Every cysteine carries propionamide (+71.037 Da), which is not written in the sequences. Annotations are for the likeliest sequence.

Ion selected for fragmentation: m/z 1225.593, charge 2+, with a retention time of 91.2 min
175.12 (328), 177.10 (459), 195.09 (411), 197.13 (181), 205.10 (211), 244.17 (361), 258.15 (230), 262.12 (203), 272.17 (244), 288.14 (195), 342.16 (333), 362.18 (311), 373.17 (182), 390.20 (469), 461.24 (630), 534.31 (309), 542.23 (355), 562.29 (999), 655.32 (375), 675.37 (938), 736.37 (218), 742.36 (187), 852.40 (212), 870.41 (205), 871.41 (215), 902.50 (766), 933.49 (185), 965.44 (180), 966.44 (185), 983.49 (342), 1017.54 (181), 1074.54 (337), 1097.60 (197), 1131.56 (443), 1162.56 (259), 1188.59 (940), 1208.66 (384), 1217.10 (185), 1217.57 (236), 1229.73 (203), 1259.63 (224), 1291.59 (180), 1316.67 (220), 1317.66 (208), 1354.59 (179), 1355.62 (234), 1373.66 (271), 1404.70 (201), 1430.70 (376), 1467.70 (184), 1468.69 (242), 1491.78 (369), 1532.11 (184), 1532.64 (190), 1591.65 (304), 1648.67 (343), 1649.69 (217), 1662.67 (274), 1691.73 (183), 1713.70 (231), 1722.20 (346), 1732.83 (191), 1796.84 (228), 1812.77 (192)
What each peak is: y2 +PK = 244.17, y6 = 736.37, y8 +ND = 965.44, y11 +EM(ox)L = 1354.59, y12 +L = 1467.70, b2 +GH = 195.09, b3 +F = 342.16, b5 +AE = 542.23, b6 +L = 655.32, b7 +S = 742.36, b8 +Q = 870.41, b9 +L = 983.49, b8-18 = 852.40, b12-17 = 1355.62, FAEL internal = 461.24, b8 iso1 = 871.41, y8 iso1 = 966.44
Best hit: GHFAELSQLLEM(ox)LNDSQYNPK [99%]
Chemical formula: C107H164N28O36S
Theoretical neutral mass: 2449.1584 Da
Matched intensity: 25%
Bond coverage: 11 of 20
Order not fixed by the main ion series: G1-H2, A4-E5, E11-L13, N14-D15, S16-N19, P20-K21

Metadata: Taxon: Homo sapiens. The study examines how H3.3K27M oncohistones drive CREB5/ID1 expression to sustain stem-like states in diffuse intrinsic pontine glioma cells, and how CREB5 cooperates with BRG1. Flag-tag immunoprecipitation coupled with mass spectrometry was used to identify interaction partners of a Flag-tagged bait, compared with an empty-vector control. Sample conditions: material: anti-Flag immunoprecipitate from whole-cell lysate; extract: Flag affinity pull-down, SDS-PAGE gel bands. Proteolytic enzyme: trypsin. Run on Q Exactive HF, fragmented with HCD.